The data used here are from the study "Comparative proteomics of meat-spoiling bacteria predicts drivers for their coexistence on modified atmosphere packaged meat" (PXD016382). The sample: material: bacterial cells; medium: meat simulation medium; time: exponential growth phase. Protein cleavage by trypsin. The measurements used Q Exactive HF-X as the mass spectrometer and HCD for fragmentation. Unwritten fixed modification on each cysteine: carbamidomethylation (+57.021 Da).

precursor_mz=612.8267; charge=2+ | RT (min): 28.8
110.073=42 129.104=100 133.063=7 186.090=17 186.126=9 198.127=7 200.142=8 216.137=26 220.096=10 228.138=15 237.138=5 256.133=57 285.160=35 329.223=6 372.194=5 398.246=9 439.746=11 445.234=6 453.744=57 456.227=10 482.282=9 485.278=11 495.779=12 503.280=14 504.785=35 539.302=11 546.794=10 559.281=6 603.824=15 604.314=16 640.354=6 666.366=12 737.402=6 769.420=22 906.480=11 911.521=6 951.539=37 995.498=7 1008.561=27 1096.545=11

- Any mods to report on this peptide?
  No modifications to list.

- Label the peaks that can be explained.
  453.744 b8^2; 110.073 immonium H; 285.160 y5^2; 769.420 b7; 604.314 parent-NH3^2; 603.824 parent-H2O^2; 503.280 b9^2; 666.366 y6; 906.480 b8; 1096.545 y10; 456.227 y4; 546.794 b10^2; 220.096 y2; 133.063 y1; 995.498 y9; 737.402 y7; 559.281 b5; 445.234 b8-NH3^2

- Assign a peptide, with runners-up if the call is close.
  KTEEAPLHVSN
Probability correct: 0.99

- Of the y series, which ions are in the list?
  y1, y2, y4, y5, y6, y7, y9 and y10.